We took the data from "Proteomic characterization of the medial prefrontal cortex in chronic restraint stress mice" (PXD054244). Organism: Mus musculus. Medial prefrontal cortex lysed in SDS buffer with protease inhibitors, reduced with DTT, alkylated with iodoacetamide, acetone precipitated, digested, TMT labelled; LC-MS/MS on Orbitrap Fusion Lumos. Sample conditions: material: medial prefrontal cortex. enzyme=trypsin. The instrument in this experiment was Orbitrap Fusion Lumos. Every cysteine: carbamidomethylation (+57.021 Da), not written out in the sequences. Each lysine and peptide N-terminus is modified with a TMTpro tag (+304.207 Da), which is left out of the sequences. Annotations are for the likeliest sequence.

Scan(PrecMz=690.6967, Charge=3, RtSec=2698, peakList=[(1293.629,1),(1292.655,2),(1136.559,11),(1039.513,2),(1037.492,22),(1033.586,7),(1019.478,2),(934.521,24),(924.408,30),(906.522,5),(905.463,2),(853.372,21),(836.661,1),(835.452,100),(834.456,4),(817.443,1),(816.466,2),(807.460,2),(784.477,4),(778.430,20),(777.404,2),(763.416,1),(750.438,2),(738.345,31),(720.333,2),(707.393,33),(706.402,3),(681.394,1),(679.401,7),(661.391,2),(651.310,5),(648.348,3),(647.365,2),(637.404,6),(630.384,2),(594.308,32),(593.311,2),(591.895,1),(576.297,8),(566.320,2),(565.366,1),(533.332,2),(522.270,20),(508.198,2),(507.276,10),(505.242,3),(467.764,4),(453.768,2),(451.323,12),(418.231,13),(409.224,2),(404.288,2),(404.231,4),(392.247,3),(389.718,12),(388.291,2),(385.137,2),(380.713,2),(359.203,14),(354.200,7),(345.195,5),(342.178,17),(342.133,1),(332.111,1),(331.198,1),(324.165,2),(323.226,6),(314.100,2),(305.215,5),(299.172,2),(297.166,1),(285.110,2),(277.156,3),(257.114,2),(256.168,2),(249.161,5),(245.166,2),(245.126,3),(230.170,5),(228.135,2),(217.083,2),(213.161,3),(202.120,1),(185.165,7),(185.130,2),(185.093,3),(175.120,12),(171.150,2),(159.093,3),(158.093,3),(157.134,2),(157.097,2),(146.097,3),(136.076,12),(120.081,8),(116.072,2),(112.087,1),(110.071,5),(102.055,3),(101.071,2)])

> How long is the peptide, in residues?
A total of 17 residues.

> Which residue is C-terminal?
Arginine, symbol R.

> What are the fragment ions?
y1 +R = 175.120, y3 +PS = 359.203, y4 +Y = 522.270, y5 +E = 651.310, y6 +S = 738.345, y7 +D = 853.372, y8 +A = 924.408, y9 +I = 1037.492, y10 +V = 1136.559, y12 +GV = 1292.655, b1 +S = 392.247, b2 +D = 507.276, b3 +S = 594.308, b4 +L = 707.393, b5 +A = 778.430, b6 +G = 835.452, b7 +V = 934.521, b8 +V = 1033.586, y1-NH3 = 158.093, y2-NH3 = 245.126, y3-NH3 = 342.178, y4-NH3 = 505.242, y6-H2O = 720.333, y9-H2O = 1019.478, b3-H2O = 576.297, b6-H2O = 817.443, a4 = 679.401, a5 = 750.438, a6 = 807.460, a7 = 906.522, internal GV = 157.097, internal LA-CO = 157.134, internal PS = 185.093, internal LA = 185.130, internal VI-CO = 185.165, internal VI = 213.161, internal SE = 217.083, internal AGV = 228.135, internal GVV = 256.168, internal DSE-H2O = 314.100, internal DSE = 332.111, imm(E) = 102.055, imm(R-NH3) = 112.087, imm(Y) = 136.076, tag ion = 305.215

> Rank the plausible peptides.
SDSLAGVVIADSEYPSR, 0.99

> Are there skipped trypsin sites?
No.